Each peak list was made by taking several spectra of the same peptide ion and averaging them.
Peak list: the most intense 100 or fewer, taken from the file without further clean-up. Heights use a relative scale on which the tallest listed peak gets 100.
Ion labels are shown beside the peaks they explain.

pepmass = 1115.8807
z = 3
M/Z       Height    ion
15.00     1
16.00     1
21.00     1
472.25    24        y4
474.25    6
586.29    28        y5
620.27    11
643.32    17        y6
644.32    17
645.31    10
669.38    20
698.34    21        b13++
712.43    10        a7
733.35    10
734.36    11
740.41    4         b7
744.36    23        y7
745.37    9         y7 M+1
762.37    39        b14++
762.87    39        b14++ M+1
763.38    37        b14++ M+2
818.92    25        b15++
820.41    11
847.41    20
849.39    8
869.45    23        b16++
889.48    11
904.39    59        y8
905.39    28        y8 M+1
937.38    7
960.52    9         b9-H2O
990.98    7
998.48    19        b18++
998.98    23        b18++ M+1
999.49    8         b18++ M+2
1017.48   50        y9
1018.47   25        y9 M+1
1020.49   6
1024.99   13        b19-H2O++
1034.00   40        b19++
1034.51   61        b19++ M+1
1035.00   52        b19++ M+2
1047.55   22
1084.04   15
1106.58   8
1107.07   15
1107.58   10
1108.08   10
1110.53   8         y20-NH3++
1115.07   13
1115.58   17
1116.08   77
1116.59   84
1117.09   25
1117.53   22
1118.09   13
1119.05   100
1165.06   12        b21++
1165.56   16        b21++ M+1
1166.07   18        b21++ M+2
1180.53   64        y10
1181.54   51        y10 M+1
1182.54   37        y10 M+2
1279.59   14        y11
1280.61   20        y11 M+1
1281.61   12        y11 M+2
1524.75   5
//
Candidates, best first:
#1 ALNILQSTHMASQQITEEAVYLC[Carbamidomethyl]TGNPMPK [high, 99%]
Backbone bonds with an ion: 14 of 29

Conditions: The sample analysed here came from Zea mays. MS/MS fragmentation: CID.